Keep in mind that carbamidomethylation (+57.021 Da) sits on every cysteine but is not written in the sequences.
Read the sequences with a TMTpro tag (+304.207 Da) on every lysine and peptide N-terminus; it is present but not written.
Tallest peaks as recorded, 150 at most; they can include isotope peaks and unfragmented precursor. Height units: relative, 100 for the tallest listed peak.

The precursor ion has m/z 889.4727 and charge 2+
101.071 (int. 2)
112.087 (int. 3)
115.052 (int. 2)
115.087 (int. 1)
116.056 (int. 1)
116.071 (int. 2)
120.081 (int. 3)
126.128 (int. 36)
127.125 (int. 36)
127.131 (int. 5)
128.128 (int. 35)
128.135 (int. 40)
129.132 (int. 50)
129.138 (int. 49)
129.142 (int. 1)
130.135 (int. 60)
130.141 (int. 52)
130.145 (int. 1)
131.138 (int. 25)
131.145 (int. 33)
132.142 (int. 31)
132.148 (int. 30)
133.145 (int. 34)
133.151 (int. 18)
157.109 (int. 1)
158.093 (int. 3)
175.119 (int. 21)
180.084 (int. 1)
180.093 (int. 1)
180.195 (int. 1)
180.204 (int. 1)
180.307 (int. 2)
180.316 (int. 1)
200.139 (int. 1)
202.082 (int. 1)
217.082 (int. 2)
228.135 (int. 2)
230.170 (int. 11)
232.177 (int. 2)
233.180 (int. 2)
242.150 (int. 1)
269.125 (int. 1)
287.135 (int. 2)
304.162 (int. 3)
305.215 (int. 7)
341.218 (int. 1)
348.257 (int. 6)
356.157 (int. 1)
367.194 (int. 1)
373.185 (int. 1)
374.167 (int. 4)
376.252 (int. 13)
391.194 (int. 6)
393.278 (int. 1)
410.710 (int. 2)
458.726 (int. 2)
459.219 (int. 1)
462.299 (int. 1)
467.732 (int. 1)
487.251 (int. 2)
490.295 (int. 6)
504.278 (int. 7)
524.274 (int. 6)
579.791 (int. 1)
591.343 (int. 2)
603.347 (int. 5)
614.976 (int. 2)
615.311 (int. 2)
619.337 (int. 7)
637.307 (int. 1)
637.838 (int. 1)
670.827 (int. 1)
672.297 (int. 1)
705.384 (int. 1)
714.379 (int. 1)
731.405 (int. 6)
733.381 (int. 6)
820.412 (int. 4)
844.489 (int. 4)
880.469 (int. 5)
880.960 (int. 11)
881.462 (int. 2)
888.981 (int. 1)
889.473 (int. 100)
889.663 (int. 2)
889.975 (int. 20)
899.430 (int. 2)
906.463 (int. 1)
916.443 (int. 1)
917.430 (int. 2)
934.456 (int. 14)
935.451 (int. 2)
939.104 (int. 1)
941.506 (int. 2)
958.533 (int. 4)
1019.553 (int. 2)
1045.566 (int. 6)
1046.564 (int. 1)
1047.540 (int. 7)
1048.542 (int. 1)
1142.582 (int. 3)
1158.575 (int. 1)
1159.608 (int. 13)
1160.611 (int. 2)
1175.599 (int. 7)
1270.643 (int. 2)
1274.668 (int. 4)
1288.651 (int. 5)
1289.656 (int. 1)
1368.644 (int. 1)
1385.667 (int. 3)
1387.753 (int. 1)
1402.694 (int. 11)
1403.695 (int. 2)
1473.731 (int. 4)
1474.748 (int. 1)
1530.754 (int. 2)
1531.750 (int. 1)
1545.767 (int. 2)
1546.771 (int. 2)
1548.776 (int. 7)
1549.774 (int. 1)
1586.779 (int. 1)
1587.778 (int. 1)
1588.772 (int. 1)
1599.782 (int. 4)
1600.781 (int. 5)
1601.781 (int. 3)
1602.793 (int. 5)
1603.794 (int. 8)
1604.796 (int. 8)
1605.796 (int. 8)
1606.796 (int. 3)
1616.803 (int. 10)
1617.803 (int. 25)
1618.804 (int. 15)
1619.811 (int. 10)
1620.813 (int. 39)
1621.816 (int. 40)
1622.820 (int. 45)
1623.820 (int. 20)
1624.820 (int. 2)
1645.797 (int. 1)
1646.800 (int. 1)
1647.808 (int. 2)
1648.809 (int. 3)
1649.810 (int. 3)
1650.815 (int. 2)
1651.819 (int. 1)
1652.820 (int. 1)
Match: ANENSNIQVLSER [high, 99%]
Molecular formula: C67[13C]7H125N21[15N]2O27 | Mass error: +1.0 ppm | Cleavages seen: 12 of 12 | Protein: Pre-mRNA 3'-end-processing factor FIP1 (FIP1L1, Q6UN15) | Organism: Homo sapiens | Precursor neutral mass: 1776.931 Da | Order not fixed by the main ion series: none
Fragment matches: y1 at 175.12; y2 at 304.16; y3 at 391.19; y4 at 504.28; y5 at 603.35; y6 at 731.41; y7 at 844.49; y8 at 958.53; y9 at 1045.57; y10 at 1159.61; y11 at 1288.65; y12 at 1402.69; b1 at 376.25; b2 at 490.30; b3 at 619.34; b4 at 733.38; b5 at 820.41; b6 at 934.46; b7 at 1047.54; b8 at 1175.60; b9 at 1274.67; b10 at 1387.75; y1-H2O at 157.11; y1-NH3 at 158.09; y2-NH3 at 287.14; y3-H2O at 373.19; y3-NH3 at 374.17; y4-NH3 at 487.25; y6-NH3 at 714.38; y8-NH3 at 941.51; y10-NH3 at 1142.58; y11-H2O at 1270.64; y12-NH3 at 1385.67; b6-H2O at 916.44; b6-NH3 at 917.43; b8-NH3 at 1158.58; a1 at 348.26; a2 at 462.30; a3 at 591.34; a4 at 705.38; a6 at 906.46; precursor-H2O²⁺ at 880.47; precursor-NH3²⁺ at 880.96; precursor²⁺ at 889.47; int(NI-CO) at 200.14; int(NS) at 202.08; int(SE) at 217.08; int(NI) at 228.14; int(IQ) at 242.15; int(IQV) at 341.22; imm(Q) at 101.07; imm(R-NH3) at 112.09; cleaved tag at 305.22; reporter at 126.13; reporter at 127.13; reporter at 127.13; reporter at 128.13; reporter at 128.14; reporter at 129.13; reporter at 129.14; reporter at 129.14; reporter at 130.14; reporter at 130.14; reporter at 130.15; reporter at 131.14; reporter at 131.15; reporter at 132.14; reporter at 132.15; reporter at 133.15; reporter at 133.15; precursor-NH3²⁺ iso1 at 881.46; precursor²⁺ iso1 at 889.98; b6 iso1 at 935.45; y9 iso1 at 1046.56; b7 iso1 at 1048.54; y10 iso1 at 1160.61; y11 iso1 at 1289.66; y12 iso1 at 1403.70

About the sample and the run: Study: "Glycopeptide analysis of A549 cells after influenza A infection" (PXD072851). Cells lysed in strong lysis buffer, trypsin digestion, TMT labelling, glycopeptide enrichment with phenylboronic acid beads (glyco proteome), off-line pre-fractionation, nano-LC-MS/MS on Orbitrap (Q Exactive Plus / Exploris 480). The sample: organism: Homo sapiens; influenza A virus; strain: A549; material: cells; fraction: F14. Protease: trypsin. Fragmentation mode: HCD.